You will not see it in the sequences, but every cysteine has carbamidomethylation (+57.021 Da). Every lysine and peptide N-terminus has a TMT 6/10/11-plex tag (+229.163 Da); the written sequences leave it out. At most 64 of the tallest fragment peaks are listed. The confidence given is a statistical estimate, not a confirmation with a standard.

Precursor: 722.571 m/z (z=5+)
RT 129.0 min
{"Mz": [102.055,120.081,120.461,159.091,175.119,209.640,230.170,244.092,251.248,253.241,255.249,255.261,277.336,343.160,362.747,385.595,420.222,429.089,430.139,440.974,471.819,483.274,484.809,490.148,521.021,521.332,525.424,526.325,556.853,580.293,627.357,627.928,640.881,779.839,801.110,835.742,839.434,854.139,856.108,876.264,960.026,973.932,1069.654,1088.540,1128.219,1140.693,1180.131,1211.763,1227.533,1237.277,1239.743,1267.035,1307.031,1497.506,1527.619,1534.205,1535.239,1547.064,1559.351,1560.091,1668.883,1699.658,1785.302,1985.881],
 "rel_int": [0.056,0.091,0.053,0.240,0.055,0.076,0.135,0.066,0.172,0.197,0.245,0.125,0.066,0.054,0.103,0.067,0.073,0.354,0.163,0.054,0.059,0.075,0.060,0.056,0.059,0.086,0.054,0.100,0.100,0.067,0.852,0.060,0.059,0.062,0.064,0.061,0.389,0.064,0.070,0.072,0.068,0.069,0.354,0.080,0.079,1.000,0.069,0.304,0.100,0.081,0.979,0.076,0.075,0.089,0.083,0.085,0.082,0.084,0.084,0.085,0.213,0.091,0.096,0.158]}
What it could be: {"HKPFTAVPCGDLTETWNEVEPDPNQLR": "90%"}
Elemental formula: C154[13C]8H248N40[15N]2O49S
Backbone bonds with an ion: 8 of 26
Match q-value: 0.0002
Protein match: Homogentisate 1,2-dioxygenase (A0A3Q2CKA6)
Organism: Cyprinodon variegatus
Neutral mass: 3607.819 Da
Ion assignments:
102.06  immonium E
120.08  immonium F
159.09  immonium W
175.12  y1
230.17  whole tag
244.09  int NE
343.16  int NEV
362.75  b2^2+
420.22  y7^2+
430.14  int PCGD
484.81  b4^2+
526.33  b5-18^2+
627.36  y5
839.43  y7
1069.65  b5
1140.69  b6
1668.88  b11

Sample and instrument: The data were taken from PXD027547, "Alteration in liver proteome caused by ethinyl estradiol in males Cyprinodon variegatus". The sample was sourced from Cyprinodon variegatus. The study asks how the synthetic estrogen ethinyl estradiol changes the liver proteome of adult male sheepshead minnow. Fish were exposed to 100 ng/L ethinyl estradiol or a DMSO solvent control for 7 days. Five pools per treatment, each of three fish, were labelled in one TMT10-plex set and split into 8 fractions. Sample details: run type: fraction series; material: liver; sex: male; TMT mix: 5 ethinyl estradiol 100 ng/L pools and 5 solvent control (DMSO) pools; time: 7 days exposure. For digestion, trypsin was used. What were the spectra measured on? LTQ Orbitrap Elite.